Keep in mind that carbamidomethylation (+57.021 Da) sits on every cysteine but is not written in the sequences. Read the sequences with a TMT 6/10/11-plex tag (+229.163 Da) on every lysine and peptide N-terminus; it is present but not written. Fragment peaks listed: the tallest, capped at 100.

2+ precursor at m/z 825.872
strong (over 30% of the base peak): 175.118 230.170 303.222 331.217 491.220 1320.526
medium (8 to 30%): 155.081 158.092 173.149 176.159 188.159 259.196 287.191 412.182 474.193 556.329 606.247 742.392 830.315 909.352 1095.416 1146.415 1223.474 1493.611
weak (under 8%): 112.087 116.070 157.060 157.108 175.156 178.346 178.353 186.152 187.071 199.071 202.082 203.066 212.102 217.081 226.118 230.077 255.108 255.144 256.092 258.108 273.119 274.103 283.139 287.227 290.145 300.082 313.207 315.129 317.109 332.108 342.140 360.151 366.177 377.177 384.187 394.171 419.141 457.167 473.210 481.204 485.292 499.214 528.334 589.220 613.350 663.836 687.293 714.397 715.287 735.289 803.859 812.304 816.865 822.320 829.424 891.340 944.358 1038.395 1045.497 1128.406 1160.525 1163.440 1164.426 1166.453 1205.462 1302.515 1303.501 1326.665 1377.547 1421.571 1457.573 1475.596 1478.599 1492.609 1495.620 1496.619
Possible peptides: {"TPGAGESSEDNSDR": "99%"}
Calculated mass: 1649.7332 Da
Bonds covered: 13 of 13
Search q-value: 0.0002
Protein: Sorting nexin-29 (SNX29, Q8TEQ0)
Location: 285-298
Species: Homo sapiens
Measured neutral mass: 1649.729 Da
Residues whose order the peaks leave open: none
Peak labels:
| m/z | ion |
|---|---|
| 112.087 | imm R-NH3 |
| 155.081 | internal-PG |
| 157.108 | y1-H2O |
| 158.092 | y1-NH3 |
| 175.118 | y1 |
| 187.071 | internal-GE |
| 199.071 | internal-ES-H2O |
| 202.082 | internal-NS |
| 203.066 | internal-SD |
| 217.081 | internal-ES |
| 226.118 | internal-PGA |
| 230.077 | internal-DN |
| 230.170 | whole tag |
| 256.092 | internal-GES-H2O |
| 258.108 | internal-AGE |
| 273.119 | y2-NH3 |
| 274.103 | internal-GES |
| 283.139 | internal-PGAG |
| 290.145 | y2 |
| 303.222 | a1 |
| 315.129 | internal-GAGE |
| 317.109 | internal-DNS |
| 331.217 | b1 |
| 332.108 | internal-SED |
| 360.151 | y3-NH3 |
| 377.177 | y3 |
| 412.182 | internal-PGAGE |
| 419.141 | internal-SSED |
| 473.210 | y4-H2O |
| 474.193 | y4-NH3 |
| 485.292 | b3 |
| 491.220 | y4 |
| 499.214 | internal-PGAGES |
| 528.334 | a4 |
| 556.329 | b4 |
| 589.220 | y5-NH3 |
| 606.247 | y5 |
| 613.350 | b5 |
| 714.397 | a6 |
| 735.289 | y6 |
| 742.392 | b6 |
| 816.865 | p-H2O 2+ |
| 822.320 | y7 |
| 829.424 | b7 |
| 891.340 | y8-H2O |
| 909.352 | y8 |
| 1038.395 | y9 |
| 1045.497 | b9 |
| 1095.416 | y10 |
| 1160.525 | b10 |
| 1166.453 | y11 |
| 1205.462 | y12-H2O |
| 1223.474 | y12 |
| 1302.515 | y13-H2O |
| 1303.501 | y13-NH3 |
| 1320.526 | y13 |

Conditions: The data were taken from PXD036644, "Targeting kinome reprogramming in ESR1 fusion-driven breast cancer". The study covers Homo sapiens and Mus musculus. Recorded for this sample: material: patient-derived xenograft tumor; clinical group: ER-positive breast cancer; fraction: 04. Proteins were digested with trypsin. Measured on LTQ Orbitrap (HCD).